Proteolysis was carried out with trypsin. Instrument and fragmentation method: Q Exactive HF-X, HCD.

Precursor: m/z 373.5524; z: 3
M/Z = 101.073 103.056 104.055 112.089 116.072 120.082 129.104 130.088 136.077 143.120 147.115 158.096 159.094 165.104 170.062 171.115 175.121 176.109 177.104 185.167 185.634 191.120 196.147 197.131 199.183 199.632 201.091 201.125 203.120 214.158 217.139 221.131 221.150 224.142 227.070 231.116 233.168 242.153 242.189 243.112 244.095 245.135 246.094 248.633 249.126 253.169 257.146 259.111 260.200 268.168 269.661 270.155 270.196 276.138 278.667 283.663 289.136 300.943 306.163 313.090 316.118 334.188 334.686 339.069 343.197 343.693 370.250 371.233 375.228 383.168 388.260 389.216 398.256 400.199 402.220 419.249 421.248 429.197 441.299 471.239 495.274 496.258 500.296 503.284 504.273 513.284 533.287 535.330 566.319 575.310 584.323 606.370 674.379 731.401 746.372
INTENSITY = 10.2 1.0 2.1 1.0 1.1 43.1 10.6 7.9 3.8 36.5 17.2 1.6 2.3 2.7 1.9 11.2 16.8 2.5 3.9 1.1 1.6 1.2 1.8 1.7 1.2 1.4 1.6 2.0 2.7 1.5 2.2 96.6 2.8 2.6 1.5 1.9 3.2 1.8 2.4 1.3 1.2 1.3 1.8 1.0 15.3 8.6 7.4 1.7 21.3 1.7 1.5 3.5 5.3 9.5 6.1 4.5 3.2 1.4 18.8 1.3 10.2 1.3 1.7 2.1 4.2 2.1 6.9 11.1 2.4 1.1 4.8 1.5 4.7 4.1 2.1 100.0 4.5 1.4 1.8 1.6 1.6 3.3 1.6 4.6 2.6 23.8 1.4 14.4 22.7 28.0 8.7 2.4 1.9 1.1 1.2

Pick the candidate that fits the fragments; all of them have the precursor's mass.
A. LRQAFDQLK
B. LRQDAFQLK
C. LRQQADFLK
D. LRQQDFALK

Option B: LRQDAFQLK.

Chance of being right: 0.99
Ion assignments: 120.082 immonium F, 513.284 b4, 260.200 y2, 147.115 y1, 535.330 y4, 371.233 y3-NH3, 129.104 y1-H2O, 101.073 immonium Q, 584.323 b5, 253.169 b2-NH3, 130.088 y1-NH3, 257.146 b4++, 370.250 y3-H2O, 270.196 b2, 388.260 y3, 398.256 b3, 503.284 y8++, 283.663 b5-H2O++, 400.199 internal RQD, 496.258 b4-NH3, 606.370 y5, 242.189 y2-H2O, 268.168 y4++, 495.274 b4-H2O, 471.239 internal RQDA, 199.632 b3++, 191.120 b3-NH3++, 112.089 immonium R-NH3, 248.633 b4-NH3++